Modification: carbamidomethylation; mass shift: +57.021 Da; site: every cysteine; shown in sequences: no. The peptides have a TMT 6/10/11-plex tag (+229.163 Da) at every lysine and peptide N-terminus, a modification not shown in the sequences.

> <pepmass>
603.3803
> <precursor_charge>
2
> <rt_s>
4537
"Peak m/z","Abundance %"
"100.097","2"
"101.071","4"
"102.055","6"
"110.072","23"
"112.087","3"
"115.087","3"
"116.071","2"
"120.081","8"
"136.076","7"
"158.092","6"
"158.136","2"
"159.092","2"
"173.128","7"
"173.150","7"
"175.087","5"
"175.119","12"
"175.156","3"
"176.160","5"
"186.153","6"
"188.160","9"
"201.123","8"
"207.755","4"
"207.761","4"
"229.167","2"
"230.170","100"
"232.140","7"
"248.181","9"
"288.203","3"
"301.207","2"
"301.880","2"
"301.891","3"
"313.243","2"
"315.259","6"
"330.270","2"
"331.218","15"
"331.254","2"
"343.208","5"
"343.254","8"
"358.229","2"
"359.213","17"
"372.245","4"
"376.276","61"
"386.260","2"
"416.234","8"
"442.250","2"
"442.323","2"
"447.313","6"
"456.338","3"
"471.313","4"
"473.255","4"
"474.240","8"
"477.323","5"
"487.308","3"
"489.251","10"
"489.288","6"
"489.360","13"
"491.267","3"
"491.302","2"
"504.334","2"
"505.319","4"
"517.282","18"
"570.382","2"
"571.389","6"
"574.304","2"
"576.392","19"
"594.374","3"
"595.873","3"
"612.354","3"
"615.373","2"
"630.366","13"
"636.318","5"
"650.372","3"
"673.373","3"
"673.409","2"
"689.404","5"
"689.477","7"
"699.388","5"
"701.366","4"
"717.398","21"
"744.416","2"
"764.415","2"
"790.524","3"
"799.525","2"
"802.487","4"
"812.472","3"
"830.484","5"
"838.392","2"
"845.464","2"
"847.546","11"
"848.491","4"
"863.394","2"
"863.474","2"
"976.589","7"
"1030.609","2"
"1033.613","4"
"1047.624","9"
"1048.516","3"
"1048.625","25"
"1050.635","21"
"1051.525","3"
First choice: EGTLSIK
Estimated confidence: near certain, 99%
Molecular formula: C48[13C]8H98N10[15N]2O16; Bond coverage: 6 of 6; Measured neutral mass: 1204.746 Da; Order not shown by the fragments: none
Peak assignments: 376.276 is y1 +K | 489.360 is y2 +I | 576.392 is y3 +S | 689.477 is y4 +L | 790.524 is y5 +T | 847.546 is y6 +G | 359.213 is b1 +E | 416.234 is b2 +G | 517.282 is b3 +T | 630.366 is b4 +L | 717.398 is b5 +S | 830.484 is b6 +I | 612.354 is b4-H2O | 699.388 is b5-H2O | 812.472 is b6-H2O | 331.218 is a1 | 489.288 is a3 | 689.404 is a5 | 802.487 is a6 | 594.374 is precursor-H2O(2+) | 102.055 is Imm-E | 230.170 is cleaved tag

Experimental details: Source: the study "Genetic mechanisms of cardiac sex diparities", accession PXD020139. The sample derives from Mus musculus. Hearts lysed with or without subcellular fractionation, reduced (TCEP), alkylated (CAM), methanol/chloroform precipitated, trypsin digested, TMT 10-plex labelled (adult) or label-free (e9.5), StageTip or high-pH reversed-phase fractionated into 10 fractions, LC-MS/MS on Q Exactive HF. Experimental condition: material: heart; mixed conditions: sexes and strains or genotypes in one TMT set; fraction: 3. Proteins were subjected to digestion with trypsin. The instrument in this experiment was Q Exactive HF; ions were fragmented by HCD.